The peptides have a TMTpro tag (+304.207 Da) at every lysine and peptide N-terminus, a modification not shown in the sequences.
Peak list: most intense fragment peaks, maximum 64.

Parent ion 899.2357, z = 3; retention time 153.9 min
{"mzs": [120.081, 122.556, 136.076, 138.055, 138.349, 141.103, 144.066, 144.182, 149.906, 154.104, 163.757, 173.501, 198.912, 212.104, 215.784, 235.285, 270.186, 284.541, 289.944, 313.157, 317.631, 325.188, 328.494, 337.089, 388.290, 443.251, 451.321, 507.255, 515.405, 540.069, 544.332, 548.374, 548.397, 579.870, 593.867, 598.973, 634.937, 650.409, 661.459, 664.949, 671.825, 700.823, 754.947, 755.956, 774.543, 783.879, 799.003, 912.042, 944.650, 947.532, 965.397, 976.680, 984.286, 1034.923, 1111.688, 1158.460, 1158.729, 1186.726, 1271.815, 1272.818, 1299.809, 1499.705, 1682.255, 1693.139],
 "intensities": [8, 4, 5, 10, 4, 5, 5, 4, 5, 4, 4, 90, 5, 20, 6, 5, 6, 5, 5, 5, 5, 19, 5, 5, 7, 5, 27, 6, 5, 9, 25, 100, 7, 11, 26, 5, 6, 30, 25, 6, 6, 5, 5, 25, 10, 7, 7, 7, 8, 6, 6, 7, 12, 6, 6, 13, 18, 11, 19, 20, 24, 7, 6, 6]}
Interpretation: RVTIAQGGVLPNIQAVLLPK [99%]
Modified residues: only the fixed ones | Elemental formula: C111[13C]14H217N29[15N]4O31 | Monoisotopic mass: 2694.6769 Da | Mass error: +3.1 ppm | Intensity explained: 53% | Cleavages seen: 10 of 19 | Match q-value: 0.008 | Specificity: one end was not made by the enzyme
Annotated peaks:
212.104 internal PN
325.188 internal LPN
451.321 y1
544.332 b8²⁺
548.374 y2
593.867 b9²⁺
650.409 b10²⁺
661.459 y3
755.956 b12²⁺
774.543 y4
912.042 b15²⁺
944.650 y6
1158.729 a9
1186.726 b9
1271.815 a10
1272.818 a10 13C
1299.809 b10

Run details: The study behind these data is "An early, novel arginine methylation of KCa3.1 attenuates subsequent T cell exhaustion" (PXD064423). Species sampled: Mus musculus. Sample conditions: material: CD8+ T cells. Digest: trypsin. Measured on Orbitrap Fusion (HCD).